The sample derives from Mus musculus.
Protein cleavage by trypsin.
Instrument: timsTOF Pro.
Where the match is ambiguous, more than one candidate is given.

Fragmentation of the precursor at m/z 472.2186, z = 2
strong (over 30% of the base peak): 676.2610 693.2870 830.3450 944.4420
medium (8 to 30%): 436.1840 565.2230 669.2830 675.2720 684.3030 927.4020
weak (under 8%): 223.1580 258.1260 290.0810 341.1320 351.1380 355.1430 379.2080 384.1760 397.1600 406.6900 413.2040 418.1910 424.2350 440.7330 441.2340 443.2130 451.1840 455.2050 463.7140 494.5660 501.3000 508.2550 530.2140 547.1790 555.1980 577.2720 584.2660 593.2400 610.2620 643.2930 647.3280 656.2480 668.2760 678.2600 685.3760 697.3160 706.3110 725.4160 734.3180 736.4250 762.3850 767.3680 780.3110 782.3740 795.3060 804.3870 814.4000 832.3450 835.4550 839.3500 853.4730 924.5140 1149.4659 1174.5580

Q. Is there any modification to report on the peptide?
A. Yes, report carbamidomethylation on C5.

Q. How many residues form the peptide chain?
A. A total of 7 residues.

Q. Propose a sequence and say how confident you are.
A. LHQEC(+57.02)EK, 99%

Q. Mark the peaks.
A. 223.1580 = a2; 290.0810 = int EC(+57.02); 379.2080 = b3; 436.1840 = y3; 508.2550 = b4; 547.1790 = int QEC(+57.02)E; 555.1980 = int HQEC(+57.02); 565.2230 = y4; 668.2760 = b5; 675.2720 = y5-H2O; 676.2610 = y5-NH3; 693.2870 = y5; 830.3450 = y6

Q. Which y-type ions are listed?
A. y3, y4, y5 and y6.

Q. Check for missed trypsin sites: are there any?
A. It has none.

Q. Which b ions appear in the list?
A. b3, b4 and b5.

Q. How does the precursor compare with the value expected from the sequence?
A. Theoretical m/z 472.2187; mass error -0.3 ppm.